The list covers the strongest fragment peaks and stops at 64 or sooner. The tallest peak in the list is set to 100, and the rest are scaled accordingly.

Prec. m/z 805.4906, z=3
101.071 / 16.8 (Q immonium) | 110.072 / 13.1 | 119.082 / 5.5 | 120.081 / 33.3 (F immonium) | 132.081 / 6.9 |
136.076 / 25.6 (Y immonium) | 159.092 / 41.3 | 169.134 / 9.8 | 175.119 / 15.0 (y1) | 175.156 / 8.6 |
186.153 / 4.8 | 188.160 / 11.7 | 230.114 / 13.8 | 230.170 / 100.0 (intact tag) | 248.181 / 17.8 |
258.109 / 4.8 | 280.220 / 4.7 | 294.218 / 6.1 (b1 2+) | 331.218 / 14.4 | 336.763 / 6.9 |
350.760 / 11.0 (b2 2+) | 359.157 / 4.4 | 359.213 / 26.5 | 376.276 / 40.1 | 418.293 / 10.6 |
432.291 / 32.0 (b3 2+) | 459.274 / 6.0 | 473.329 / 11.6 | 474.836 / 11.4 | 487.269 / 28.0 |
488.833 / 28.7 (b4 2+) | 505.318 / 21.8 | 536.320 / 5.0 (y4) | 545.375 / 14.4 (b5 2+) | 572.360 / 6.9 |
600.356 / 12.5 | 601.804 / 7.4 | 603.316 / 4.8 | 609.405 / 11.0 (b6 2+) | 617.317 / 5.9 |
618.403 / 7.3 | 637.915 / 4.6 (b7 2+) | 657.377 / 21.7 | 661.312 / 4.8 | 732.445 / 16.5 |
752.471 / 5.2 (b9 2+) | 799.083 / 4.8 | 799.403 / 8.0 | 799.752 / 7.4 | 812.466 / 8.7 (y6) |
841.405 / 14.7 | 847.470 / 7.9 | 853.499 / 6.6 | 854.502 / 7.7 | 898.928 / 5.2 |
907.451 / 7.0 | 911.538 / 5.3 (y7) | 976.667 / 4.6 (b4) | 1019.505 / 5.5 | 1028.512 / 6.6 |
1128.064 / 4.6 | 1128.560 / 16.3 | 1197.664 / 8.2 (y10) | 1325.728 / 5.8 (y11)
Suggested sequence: (tmt)-K(tmt)LYLIQGTQVYIFLTR
Probability: 0.99
PTMs: a TMT 6/10/11-plex tag on the N-terminus and a TMT 6/10/11-plex tag on K1; Calculated mass: 2413.4503 Da; Precursor error: -0.1 ppm; Bonds covered: 11 of 15; Source protein: Hemopexin (HPX, Q3SZV7); Protein positions: 310-325; Protein's organism: Bos taurus; Precursor neutral mass: 2413.450 Da

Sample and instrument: Origin (species): Bos taurus. Sample details: material: serum. Proteins were subjected to digestion with trypsin. Spectra were acquired on Q Exactive.